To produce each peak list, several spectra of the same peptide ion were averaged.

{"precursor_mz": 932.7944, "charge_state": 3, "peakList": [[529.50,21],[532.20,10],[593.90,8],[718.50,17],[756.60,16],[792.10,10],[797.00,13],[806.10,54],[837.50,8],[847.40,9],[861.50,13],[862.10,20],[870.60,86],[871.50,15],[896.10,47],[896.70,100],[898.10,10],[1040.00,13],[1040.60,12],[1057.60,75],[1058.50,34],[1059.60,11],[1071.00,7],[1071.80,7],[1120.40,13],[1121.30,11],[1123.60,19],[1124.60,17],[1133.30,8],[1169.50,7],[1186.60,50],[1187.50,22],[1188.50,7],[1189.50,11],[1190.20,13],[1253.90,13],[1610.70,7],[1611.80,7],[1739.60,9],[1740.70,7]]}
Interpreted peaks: 870.60 b(17)^2; 1057.60 y(9); 806.10 b(16)^2; 1186.60 y(10); 1058.50 y(9) isotope; 1187.50 y(10) isotope; 529.50 y(9)^2; 1123.60 b(11); 718.50 y(6); 1124.60 b(11) isotope; 756.60 b(15)^2; 797.00 b(16)-H2O^2; 1040.00 b(20)^2; 861.50 b(17)-H2O^2; 1253.90 b(24)^2; 1189.50 b(23)^2; 532.20 y(4); 847.40 y(7); 1739.60 b(17); 1133.30 b(22)^2; 837.50 y(15)^2; 593.90 y(10)^2; 1740.70 b(17) isotope; 1611.80 b(16) isotope; 1610.70 b(16)
Top hit: AVAFADQLHAVDTDGVEPLESVLEDR (prob. 0.90)
Formula: C121H190N32O44; Explained intensity: 65%; Backbone bonds with an ion: 9 of 25; From protein: Glutamyl-tRNA(Gln) amidotransferase subunit C, mitochondrial (Gatc, D3ZY68)

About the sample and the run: The sample was taken from Rattus norvegicus. Method used for fragmentation: CID. Expect fragment mass errors of up to 0.5 m/z.